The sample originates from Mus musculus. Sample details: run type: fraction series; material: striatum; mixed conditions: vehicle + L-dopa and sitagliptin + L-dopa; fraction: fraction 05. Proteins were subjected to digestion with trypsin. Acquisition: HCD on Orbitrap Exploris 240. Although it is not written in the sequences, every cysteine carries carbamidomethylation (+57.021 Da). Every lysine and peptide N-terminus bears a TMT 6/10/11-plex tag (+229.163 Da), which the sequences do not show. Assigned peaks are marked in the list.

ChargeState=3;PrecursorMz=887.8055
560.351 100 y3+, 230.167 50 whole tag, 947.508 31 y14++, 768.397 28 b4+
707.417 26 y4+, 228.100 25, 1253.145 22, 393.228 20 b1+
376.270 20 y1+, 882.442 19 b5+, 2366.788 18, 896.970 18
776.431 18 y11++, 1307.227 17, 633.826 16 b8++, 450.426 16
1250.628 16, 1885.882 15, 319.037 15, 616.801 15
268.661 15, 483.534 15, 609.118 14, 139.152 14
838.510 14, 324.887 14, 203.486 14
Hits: {"YFLDNLDRIGQLNYFPSK": "90%"}
Modifications: only the fixed ones; Precursor error: -15.8 ppm; Source protein: Guanine nucleotide-binding protein subunit alpha-12 (Gna12, P27600); Observed mass: 2660.395 Da